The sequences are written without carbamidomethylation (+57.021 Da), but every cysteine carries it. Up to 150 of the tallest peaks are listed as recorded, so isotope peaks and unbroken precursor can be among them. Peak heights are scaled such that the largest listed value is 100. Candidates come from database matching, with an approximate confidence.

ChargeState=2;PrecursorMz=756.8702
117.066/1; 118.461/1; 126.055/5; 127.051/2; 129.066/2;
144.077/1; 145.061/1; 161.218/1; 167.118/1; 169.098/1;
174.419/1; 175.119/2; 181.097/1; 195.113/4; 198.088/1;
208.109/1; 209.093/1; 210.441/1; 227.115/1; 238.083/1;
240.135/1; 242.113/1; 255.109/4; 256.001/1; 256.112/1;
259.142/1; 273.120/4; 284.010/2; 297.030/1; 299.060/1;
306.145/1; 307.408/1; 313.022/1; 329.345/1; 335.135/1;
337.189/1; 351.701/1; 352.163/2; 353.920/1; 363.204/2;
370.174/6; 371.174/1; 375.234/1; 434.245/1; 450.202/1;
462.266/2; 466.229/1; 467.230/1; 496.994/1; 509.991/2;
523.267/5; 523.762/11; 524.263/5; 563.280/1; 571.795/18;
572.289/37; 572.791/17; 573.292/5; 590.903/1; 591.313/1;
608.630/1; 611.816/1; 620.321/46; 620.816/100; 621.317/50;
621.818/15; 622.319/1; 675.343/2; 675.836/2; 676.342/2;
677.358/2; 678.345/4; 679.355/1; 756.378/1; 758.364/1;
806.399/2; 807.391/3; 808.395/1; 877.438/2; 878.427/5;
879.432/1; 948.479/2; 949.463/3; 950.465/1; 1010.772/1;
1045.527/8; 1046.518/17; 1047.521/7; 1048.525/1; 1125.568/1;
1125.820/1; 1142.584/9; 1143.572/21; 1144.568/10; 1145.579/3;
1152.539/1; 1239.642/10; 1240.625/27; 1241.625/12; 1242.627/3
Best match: GSQPPPAAESQ[+0.9840]SSLR (prob. 0.99)
Molecular formula: C62H101N19O25
Monoisotopic mass: 1511.7216 Da
Precursor error: +2.8 ppm
Matched intensity: 75%
Protein match: Band 4.1-like protein 2 (EPB41L2, O43491)
Observed mass: 1511.726 Da
Annotation: 620.82: y12^2, 621.32: y12^2 13C, 572.29: y11^2, 1240.63: y12, 1143.57: y11, 1046.52: y10, 572.79: y11^2 13C, 621.82: y12^2 13C2, 1241.63: y12 13C, 523.76: y10^2, 1144.57: y11 13C, 1047.52: y10 13C, 370.17: b4, 878.43: y8, 573.29: y11^2 13C2, 524.26: y10^2 13C, 273.12: b3, 255.11: b3-18, 195.11: internal PP, 678.35: y6, 1242.63: y12 13C2, 807.39: y7, 949.46: y9, 1145.58: y11 13C2, 127.05: b2-18, 352.16: b4-18, 676.34: y13-18^2 13C, 675.84: y13-18^2, 175.12: y1, 462.27: y4, 363.20: internal PPPA, 879.43: y8 13C, 1125.57: y11-18, 167.12: internal PP-28, 145.06: b2, 1048.53: y10 13C2, 467.23: b5, 622.32: y12^2 13C3, 950.47: y9 13C, 563.28: y11-18^2, 169.10: internal PA, 337.19: internal PPAA, 591.31: y5, 808.40: y7 13C, 434.25: internal PPPAA, 466.23: y9-18^2, 611.82: y12-18^2, 375.23: y3, 371.17: b4 13C, 450.20: b5-17, 240.14: internal PAA, 256.11: b3-18 13C, 117.07: a2

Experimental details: The sample was obtained from Homo sapiens. The proteins had been digested by trypsin. Fragmentation used: HCD.